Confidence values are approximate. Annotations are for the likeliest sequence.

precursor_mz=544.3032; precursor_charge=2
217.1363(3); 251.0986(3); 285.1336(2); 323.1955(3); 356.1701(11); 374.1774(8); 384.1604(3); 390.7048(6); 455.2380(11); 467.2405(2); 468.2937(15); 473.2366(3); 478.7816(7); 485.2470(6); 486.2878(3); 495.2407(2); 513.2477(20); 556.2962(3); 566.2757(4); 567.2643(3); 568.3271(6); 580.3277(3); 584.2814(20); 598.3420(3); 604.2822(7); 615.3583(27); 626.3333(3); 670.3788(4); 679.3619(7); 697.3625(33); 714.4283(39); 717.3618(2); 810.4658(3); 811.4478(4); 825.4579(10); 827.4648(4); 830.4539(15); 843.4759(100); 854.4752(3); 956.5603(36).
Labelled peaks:
468.2937	y4
615.3583	y5
714.4283	y6
843.4759	y7
956.5603	y8
478.7816	y8++
374.1774	b3
473.2366	b4
598.3420	y5-NH3
825.4579	y7-H2O
356.1701	b3-H2O
455.2380	b4-H2O
217.1363	a2
285.1336	int. FH
513.2477	int. EVFH
Best match: MLEVFHAIK
Confidence in the match: 99%
Modifications: none; Cleavages seen: 5 of 8

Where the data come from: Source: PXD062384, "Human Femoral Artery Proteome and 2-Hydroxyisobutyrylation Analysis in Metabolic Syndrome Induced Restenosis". Organism(s): Homo sapiens. The proteins underwent trypsin digestion. The mass spectrometer used for acquisition was timsTOF Pro. Peaks come from MaxQuant's processed lists, in which most multiply charged fragments are given as 1+.